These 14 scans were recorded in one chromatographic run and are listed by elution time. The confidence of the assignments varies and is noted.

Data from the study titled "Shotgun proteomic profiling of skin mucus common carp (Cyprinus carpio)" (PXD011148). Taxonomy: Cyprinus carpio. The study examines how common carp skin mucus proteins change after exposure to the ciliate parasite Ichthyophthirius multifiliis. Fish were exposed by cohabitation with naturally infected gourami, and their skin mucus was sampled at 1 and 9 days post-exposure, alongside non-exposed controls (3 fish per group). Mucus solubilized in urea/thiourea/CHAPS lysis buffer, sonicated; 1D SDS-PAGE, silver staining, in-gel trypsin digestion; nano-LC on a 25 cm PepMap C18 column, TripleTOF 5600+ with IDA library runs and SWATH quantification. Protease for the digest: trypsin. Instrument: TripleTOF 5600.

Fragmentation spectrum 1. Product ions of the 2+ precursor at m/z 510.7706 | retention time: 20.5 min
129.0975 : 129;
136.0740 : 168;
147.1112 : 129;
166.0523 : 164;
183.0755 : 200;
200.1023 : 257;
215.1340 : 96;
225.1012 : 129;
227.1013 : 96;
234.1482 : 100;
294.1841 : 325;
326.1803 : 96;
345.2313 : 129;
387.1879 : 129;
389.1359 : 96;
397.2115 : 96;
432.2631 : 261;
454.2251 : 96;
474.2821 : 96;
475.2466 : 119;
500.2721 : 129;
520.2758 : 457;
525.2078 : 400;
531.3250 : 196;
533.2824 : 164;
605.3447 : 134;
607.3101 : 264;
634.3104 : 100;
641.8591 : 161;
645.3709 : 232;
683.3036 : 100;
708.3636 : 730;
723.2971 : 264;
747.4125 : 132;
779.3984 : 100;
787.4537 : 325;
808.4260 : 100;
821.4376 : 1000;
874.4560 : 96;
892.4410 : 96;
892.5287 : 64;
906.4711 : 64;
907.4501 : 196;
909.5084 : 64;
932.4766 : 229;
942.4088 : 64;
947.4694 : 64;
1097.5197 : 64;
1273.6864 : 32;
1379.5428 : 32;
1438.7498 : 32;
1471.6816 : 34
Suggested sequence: AQITSPEFK
How sure: secure, 99%
Molecular formula: C46H73N11O15 | Mass error: -2.1 ppm | Bonds covered: 7 of 8
Annotated peaks:
147.1112  y1
294.1841  y2
520.2758  y4
607.3101  y5
708.3636  y6
821.4376  y7
475.2466  y8++
200.1023  b2
932.4766  y8-NH3
183.0755  b2-NH3
397.2115  b4-NH3
227.1013  int. PE
Likely interfering peptide: SHNGEPTYNVSIGR, charge 3, m/z 510.91; its peaks: b5 525.2078, y5 531.3250, y6 645.3709, y7 808.4260

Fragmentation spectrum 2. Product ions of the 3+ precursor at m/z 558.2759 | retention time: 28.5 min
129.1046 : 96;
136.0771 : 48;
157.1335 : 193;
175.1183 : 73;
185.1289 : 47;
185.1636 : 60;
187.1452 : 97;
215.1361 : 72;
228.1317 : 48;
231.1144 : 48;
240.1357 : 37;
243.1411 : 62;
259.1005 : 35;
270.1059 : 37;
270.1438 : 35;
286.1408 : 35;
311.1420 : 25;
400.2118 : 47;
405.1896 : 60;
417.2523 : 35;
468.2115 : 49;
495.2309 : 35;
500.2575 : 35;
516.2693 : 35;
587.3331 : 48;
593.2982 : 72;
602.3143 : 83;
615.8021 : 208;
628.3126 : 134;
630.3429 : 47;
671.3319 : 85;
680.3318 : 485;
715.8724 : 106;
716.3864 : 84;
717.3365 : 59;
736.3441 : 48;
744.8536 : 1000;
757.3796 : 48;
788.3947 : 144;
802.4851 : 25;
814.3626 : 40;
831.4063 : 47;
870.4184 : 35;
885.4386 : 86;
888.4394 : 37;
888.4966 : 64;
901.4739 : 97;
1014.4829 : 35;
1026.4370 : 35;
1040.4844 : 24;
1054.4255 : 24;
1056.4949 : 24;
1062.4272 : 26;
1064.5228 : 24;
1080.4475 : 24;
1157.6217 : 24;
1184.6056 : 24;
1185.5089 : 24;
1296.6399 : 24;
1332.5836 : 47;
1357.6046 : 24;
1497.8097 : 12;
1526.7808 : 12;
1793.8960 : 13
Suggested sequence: ALEEAQEAREELER
How sure: probable, 90%
Molecular formula: C68H113N21O28 | Mass error: -0.3 ppm | Bonds covered: 6 of 13
Annotated peaks:
175.1183  y1
417.2523  y3
516.2693  y8++
615.8021  y10++
680.3318  y11++
744.8536  y12++
185.1289  b2
400.2118  y3-NH3
885.4386  y7-NH3
1014.4829  y8-NH3
671.3319  y11-H2O++
736.3441  y12-NH3++
157.1335  a2

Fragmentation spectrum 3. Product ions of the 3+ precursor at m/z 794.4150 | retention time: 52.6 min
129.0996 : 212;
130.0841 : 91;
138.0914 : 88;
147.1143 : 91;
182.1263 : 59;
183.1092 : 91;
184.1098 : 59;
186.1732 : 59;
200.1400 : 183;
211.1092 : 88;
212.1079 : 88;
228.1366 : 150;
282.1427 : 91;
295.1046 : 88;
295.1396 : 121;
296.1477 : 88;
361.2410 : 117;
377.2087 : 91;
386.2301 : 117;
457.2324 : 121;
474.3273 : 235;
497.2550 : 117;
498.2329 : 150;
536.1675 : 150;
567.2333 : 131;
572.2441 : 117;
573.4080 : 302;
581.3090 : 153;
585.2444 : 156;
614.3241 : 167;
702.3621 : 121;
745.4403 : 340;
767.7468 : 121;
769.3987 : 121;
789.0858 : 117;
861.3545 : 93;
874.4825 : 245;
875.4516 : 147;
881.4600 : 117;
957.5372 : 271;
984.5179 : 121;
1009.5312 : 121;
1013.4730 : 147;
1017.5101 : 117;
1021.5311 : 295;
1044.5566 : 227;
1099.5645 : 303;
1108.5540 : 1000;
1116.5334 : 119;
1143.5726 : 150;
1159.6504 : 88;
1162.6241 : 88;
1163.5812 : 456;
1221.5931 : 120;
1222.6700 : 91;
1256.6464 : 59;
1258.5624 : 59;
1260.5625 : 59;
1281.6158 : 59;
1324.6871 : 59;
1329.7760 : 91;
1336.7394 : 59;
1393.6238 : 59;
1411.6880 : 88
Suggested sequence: QVGSM(+15.99)TKPTTIISM(+15.99)EGDVITLK
How sure: probable, 90%
Molecular formula: C101H177N25O36S2 | Mass error: +0.1 ppm | Bonds covered: 9 of 21
Annotated peaks:
147.1143  y1
361.2410  y3
474.3273  y4
573.4080  y5
745.4403  y7
874.4825  y8
1021.5311  y9
1108.5540  y10
228.1366  b2
130.0841  y1-NH3
1044.5566  y10-CH4SO
211.1092  b2-NH3
1143.5726  b11-NH3
1256.6464  b12-NH3
200.1400  a2

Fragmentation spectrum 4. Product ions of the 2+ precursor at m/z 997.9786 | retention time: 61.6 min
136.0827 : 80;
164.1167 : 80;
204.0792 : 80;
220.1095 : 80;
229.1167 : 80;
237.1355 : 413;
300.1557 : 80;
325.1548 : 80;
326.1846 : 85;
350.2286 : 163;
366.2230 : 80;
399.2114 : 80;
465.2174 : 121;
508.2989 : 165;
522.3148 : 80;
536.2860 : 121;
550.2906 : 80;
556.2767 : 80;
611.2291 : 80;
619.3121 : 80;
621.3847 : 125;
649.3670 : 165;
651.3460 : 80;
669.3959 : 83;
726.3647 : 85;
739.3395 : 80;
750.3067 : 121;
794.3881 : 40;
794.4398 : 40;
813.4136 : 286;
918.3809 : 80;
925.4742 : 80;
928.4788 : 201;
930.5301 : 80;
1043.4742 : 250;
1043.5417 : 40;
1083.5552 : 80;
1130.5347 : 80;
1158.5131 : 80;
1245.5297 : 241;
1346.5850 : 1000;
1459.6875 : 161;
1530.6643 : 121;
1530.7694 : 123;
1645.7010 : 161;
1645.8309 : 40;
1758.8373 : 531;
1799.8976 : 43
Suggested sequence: VHLDAITSDDDGSIYAFR
How sure: probable, 90%
Molecular formula: C87H131N23O31 | Mass error: +2.3 ppm | Bonds covered: 7 of 17
Annotated peaks:
813.4136  y7
1043.4742  y9
1158.5131  y10
1245.5297  y11
1346.5850  y12
1459.6875  y13
1758.8373  y16
237.1355  b2
536.2860  b5
649.3670  b6
229.1167  int. LD
300.1557  int. LDA

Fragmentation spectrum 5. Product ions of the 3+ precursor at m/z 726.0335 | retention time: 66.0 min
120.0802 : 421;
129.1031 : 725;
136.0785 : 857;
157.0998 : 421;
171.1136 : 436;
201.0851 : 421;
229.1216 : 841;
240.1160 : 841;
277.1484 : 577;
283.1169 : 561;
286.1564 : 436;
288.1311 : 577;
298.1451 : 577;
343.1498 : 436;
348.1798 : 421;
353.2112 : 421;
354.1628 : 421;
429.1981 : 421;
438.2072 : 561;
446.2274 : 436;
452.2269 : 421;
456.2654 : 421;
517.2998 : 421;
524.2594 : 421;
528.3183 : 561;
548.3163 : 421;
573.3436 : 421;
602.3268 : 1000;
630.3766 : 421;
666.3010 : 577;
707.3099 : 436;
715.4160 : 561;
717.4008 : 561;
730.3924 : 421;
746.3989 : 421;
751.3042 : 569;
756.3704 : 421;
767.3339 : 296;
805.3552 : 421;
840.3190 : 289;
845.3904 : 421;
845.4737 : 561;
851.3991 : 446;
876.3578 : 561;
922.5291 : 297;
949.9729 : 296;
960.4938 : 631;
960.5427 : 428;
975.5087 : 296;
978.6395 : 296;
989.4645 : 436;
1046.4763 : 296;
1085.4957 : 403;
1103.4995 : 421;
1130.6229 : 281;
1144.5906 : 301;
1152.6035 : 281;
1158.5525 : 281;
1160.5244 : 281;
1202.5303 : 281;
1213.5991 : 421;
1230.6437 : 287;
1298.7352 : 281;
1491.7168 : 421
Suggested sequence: APQETYADIGGLDSQIQEIK
How sure: probable, 90%
Molecular formula: C94H150N24O35 | Mass error: +4.2 ppm | Bonds covered: 8 of 19
Annotated peaks:
517.2998  y4
630.3766  y5
845.4737  y7
960.4938  y8
1130.6229  y10
876.3578  b8
989.4645  b9
1046.4763  b10
1103.4995  b11
129.1031  y1-H2O
1085.4957  b11-H2O
136.0785  imm. Y

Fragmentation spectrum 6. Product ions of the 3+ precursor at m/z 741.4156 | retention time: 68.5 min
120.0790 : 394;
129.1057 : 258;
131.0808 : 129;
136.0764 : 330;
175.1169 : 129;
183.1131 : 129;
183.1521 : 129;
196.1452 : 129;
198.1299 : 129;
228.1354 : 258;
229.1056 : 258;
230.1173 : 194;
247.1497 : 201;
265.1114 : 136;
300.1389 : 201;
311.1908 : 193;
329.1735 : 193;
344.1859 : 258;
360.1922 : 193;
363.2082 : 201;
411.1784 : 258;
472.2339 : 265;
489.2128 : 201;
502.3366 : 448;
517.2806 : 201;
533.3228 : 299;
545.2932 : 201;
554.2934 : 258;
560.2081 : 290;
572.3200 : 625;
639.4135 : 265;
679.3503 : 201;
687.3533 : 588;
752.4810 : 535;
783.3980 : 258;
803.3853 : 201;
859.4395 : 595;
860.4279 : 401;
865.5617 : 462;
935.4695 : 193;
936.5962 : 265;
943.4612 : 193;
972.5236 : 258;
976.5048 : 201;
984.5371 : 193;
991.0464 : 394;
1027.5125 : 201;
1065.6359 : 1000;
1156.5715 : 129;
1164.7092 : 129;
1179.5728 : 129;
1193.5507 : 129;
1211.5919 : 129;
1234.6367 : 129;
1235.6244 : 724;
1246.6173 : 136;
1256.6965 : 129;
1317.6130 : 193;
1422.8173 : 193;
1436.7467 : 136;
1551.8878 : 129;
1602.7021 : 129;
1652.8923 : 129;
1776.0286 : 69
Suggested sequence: NKTQVTQSNGVEALIHTILR
How sure: probable, 90%
Molecular formula: C95H164N30O31 | Mass error: +3.2 ppm | Bonds covered: 8 of 19
Annotated peaks:
175.1169  y1
502.3366  y4
752.4810  y6
865.5617  y7
936.5962  y8
1065.6359  y9
533.3228  y9++
1164.7092  y10
1422.8173  y13
679.3503  b13++
311.1908  y5-H2O++
554.2934  b5-NH3
783.3980  b7-NH3

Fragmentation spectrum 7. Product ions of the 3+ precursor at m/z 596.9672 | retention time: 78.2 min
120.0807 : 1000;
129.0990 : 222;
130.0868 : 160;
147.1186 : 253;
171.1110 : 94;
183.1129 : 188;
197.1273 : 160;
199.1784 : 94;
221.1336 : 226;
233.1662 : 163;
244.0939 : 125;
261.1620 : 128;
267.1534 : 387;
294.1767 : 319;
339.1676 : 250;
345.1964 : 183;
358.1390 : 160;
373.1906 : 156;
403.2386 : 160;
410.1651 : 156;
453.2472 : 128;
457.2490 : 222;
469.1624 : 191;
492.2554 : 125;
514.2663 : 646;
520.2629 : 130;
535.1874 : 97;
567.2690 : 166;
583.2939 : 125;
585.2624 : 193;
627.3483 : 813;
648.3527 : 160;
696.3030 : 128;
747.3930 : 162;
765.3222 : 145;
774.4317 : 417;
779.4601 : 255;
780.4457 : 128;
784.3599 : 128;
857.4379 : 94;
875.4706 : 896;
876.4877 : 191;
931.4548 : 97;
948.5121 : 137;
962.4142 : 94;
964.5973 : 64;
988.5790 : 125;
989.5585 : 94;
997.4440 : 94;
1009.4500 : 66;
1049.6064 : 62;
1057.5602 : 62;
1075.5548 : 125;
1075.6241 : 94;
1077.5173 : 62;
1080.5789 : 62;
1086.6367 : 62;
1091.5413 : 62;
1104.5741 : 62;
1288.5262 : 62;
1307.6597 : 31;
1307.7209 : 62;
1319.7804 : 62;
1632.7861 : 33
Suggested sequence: EVQNNESLTFLGYFK
How sure: secure, 99%
Molecular formula: C82H121N19O26 | Mass error: +3.8 ppm | Bonds covered: 7 of 14
Annotated peaks:
294.1767  y2
457.2490  y3
514.2663  y4
627.3483  y5
774.4317  y6
875.4706  y7
585.2624  b5
130.0868  y1-NH3
1057.5602  y9-H2O
339.1676  b3-H2O
696.3030  b6-H2O
997.4440  b9-H2O
171.1110  int. LG
233.1662  int. FL-CO
244.0939  int. NE
261.1620  int. FL
358.1390  int. NNE
120.0807  imm. F

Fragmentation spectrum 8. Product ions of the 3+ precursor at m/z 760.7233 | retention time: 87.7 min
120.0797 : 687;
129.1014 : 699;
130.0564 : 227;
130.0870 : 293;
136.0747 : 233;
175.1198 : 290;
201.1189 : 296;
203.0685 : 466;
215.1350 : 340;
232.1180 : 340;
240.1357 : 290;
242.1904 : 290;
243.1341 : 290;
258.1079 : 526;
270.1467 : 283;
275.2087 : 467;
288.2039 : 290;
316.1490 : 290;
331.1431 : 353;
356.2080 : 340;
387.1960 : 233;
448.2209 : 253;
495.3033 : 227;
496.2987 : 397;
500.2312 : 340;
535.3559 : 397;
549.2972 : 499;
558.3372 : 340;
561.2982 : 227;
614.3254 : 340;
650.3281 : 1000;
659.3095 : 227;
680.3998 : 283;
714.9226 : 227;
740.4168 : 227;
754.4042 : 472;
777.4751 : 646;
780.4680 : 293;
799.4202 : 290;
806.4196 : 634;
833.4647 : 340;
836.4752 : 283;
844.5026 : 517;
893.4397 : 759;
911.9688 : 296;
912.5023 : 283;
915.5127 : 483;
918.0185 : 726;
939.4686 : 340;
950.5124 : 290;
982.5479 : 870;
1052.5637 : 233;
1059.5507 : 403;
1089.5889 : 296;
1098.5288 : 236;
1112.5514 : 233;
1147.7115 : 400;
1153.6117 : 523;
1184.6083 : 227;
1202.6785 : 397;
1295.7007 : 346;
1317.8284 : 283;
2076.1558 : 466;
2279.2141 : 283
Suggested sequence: (+42.01)-ASGVTVDENVLTIFNEM(+15.99)KVR
How sure: probable, 90%
Molecular formula: C98H162N26O34S | Mass error: +0.6 ppm | Bonds covered: 7 of 19
Annotated peaks:
175.1198  y1
939.4686  y7
1052.5637  y8
1153.6117  y9
740.4168  y12++
911.9688  y15++
258.1079  b3
120.0797  imm. F

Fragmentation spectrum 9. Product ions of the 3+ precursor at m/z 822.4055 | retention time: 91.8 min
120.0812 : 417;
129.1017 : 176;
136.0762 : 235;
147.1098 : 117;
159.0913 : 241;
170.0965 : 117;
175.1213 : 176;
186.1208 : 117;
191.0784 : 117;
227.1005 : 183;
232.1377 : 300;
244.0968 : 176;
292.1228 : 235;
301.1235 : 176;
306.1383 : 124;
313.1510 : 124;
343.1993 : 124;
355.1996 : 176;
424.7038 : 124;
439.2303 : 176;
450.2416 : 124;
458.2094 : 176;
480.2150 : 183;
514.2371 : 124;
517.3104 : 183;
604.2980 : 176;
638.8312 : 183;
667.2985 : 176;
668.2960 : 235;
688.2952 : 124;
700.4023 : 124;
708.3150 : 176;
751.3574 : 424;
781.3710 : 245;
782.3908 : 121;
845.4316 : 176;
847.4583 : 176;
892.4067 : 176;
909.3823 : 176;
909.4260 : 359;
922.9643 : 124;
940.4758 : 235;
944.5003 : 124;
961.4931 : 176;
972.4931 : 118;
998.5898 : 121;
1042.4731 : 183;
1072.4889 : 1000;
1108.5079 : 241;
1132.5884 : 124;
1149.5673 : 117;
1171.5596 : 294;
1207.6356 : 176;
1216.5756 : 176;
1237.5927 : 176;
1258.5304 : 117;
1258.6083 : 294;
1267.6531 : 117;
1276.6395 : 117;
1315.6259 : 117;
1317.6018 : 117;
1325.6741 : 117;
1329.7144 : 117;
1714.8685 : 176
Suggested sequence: NM(+15.99)VDKFPLFVSVYQIC(+57.02)FEGR
How sure: secure, 99%
Molecular formula: C113H169N27O31S2 | Mass error: +1.1 ppm | Bonds covered: 10 of 19
Annotated peaks:
175.1213  y1
232.1377  y2
781.3710  y6
909.4260  y7
1072.4889  y8
1171.5596  y9
1258.6083  y10
1714.8685  y14
751.3574  b6
424.7038  b7++
961.4931  b8
1207.6356  b10
892.4067  y7-NH3
922.9643  y15-NH3++
1276.6395  b11-H2O
638.8312  b11-H2O++
343.1993  int. VDK
120.0812  imm. F
136.0762  imm. Y

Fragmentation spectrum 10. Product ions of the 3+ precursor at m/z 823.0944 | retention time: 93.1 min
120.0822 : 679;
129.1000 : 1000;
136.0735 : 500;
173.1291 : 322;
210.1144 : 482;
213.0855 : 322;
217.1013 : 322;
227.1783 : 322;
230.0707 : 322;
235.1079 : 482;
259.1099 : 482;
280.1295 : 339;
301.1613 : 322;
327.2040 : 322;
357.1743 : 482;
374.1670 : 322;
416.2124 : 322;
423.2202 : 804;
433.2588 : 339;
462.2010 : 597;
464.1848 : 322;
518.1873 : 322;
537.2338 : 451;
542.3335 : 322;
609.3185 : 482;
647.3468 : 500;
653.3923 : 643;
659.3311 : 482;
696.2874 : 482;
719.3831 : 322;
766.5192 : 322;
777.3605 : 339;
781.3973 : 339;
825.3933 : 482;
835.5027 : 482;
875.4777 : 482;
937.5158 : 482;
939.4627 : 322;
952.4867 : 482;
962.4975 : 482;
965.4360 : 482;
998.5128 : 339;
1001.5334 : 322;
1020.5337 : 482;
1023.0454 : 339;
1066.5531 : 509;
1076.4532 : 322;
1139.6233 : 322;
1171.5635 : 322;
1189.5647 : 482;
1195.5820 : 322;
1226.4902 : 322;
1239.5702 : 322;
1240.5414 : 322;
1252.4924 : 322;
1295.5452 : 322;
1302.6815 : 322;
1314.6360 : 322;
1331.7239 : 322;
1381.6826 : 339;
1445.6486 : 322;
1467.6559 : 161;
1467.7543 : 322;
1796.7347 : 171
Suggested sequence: ILVVNNLSFSANEESLQSVFEK
How sure: probable, 90%
Molecular formula: C110H175N27O37 | Mass error: -1.2 ppm | Bonds covered: 7 of 21
Annotated peaks:
423.2202  y3
609.3185  y5
937.5158  y8
1066.5531  y9
1195.5820  y10
227.1783  b2
653.3923  b6
719.3831  y6-H2O
835.5027  b8-H2O
120.0822  imm. F

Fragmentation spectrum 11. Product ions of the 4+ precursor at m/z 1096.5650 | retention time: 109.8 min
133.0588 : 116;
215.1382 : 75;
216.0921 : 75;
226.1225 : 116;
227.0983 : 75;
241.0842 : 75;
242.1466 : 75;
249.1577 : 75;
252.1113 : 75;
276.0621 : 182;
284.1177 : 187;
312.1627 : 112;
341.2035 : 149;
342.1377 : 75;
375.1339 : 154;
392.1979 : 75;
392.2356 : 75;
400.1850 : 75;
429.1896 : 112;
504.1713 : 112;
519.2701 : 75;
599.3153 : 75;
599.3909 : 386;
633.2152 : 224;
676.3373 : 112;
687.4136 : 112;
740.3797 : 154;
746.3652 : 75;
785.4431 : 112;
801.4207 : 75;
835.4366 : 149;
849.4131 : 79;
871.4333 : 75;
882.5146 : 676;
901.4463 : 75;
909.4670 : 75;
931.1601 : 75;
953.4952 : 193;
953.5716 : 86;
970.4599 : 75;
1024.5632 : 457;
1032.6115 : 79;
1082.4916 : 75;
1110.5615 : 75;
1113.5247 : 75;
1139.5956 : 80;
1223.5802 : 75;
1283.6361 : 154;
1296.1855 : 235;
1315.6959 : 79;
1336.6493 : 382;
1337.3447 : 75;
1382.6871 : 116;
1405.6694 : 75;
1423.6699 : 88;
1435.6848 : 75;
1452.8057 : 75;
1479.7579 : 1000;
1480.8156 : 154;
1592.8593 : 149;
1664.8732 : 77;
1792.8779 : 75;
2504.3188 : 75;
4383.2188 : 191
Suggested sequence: DC(+57.02)VEELINHILSQIQSPNKPLHPQLPNEDAAPADLTPIR
How sure: probable, 90%
Molecular formula: C191H308N54O62S | Mass error: -0.5 ppm | Bonds covered: 18 of 38
Annotated peaks:
599.3909  y5
785.4431  y7
882.5146  y8
1024.5632  y10
1139.5956  y11
1382.6871  y13
1479.7579  y14
740.3797  y14++
1592.8593  y15
909.4670  y17++
2504.3188  y23
835.4366  y23+++
1296.1855  y24++
276.0621  b2
375.1339  b3
504.1713  b4
633.2152  b5
1223.5802  b10
1336.6493  b11
1423.6699  b12
1792.8779  b15
1283.6361  b22++
931.1601  b24+++
1405.6694  b12-H2O
4383.2188  parent
215.1382  int. LT
242.1466  int. QI

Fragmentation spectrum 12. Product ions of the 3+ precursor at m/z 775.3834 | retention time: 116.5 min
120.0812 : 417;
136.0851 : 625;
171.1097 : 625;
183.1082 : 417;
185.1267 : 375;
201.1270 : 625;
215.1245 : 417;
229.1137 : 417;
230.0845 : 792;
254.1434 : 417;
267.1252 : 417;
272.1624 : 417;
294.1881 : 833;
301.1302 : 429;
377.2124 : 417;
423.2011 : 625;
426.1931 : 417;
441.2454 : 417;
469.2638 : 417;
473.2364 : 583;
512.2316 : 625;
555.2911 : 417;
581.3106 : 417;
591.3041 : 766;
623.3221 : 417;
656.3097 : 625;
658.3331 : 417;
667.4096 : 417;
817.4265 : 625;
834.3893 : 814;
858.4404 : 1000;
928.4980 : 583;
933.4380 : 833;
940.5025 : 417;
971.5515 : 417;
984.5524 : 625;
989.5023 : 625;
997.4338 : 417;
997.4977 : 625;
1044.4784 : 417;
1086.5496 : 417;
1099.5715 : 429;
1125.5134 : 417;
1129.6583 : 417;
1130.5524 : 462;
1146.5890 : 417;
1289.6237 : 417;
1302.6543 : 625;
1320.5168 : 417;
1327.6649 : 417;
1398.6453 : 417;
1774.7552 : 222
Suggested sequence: VTAINDPFIDLQYM(+15.99)VYMFK
How sure: uncertain, 50%
Lower-ranked matches: VTAINDPFIDLQYMVYM(+15.99)FK - uncertain, 40%
Annotated peaks (top candidate):
834.3893  y6
997.4338  y7
1125.5134  y8
201.1270  b2
272.1624  b3
858.4404  b8
1086.5496  b10
1327.6649  b12
1289.6237  y10-CH4SO
120.0812  imm. F

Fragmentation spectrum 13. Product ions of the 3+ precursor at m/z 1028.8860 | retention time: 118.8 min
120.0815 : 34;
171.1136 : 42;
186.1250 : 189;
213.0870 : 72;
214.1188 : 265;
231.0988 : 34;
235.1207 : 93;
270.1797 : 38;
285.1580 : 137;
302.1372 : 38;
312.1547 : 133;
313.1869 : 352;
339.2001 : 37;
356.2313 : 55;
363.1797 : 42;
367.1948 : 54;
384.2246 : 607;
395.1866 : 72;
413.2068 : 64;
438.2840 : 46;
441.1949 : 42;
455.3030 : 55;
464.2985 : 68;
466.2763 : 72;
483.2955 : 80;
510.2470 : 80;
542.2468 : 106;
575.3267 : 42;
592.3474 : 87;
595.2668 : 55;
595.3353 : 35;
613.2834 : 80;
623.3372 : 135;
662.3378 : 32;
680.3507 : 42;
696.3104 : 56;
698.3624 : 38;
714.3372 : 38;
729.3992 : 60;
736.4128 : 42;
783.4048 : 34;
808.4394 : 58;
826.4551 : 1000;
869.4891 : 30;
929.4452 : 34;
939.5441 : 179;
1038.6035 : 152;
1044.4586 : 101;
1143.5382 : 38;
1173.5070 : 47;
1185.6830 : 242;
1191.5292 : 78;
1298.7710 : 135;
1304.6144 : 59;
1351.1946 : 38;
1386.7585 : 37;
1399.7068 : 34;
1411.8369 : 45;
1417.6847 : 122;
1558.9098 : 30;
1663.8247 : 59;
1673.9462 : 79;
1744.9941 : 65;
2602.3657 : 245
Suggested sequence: NVVAVPDVTEATSGADFLIFVIPHQFIGK
How sure: secure, 99%
Molecular formula: C144H222N34O41 | Mass error: +1.0 ppm | Bonds covered: 15 of 28
Annotated peaks:
592.3474  y5
729.3992  y6
826.4551  y7
939.5441  y8
1038.6035  y9
1185.6830  y10
1298.7710  y11
1411.8369  y12
1558.9098  y13
1673.9462  y14
1744.9941  y15
2602.3657  y24
1351.1946  y25++
1386.7585  y26++
214.1188  b2
313.1869  b3
384.2246  b4
483.2955  b5
575.3267  y5-NH3
367.1948  b4-NH3
186.1250  a2
356.2313  a4
171.1136  int. VA
213.0870  int. PD
231.0988  int. TE
235.1207  int. PH
270.1797  int. VVA
302.1372  int. TEA
312.1547  int. VPD
363.1797  int. PHQ
413.2068  int. PDVT
510.2470  int. PHQF
542.2468  int. PDVTE
613.2834  int. PDVTEA
680.3507  int. PHQFIG
120.0815  imm. F

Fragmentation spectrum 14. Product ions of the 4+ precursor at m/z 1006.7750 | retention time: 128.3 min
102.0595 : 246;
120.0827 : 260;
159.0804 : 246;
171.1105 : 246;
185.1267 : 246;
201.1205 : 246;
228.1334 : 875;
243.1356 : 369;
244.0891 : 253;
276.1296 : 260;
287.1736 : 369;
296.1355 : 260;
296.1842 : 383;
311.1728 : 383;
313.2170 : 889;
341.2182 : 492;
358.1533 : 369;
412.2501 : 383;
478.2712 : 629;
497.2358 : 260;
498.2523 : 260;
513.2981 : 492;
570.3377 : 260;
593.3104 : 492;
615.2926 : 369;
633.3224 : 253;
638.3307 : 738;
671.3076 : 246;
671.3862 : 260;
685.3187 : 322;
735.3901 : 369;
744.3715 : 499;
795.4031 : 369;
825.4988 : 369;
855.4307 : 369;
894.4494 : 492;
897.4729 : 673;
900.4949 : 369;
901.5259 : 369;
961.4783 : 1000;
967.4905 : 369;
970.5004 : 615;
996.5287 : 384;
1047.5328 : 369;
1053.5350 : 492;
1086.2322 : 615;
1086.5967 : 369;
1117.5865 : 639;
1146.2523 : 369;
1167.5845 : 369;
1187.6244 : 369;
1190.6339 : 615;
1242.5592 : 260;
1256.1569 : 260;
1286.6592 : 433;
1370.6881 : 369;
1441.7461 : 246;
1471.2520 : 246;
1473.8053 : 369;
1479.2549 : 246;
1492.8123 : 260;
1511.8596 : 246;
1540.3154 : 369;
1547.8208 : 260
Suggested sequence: IGGILANELSVDEAALHAAVIAINDAIDHGVPEGTLAAM(+15.99)R
How sure: probable, 90%
Molecular formula: C174H287N49O58S | Mass error: -0.7 ppm | Bonds covered: 10 of 39
Annotated peaks:
735.3901  y7
961.4783  y9
1117.5865  y11
685.3187  y13++
1479.2549  y29++
1086.2322  y32+++
171.1105  b2
228.1334  b3
341.2182  b4
1187.6244  b36+++
671.3862  y7-CH4SO
897.4729  y9-CH4SO
1190.6339  y12-CH4SO
498.2523  int. PEGTL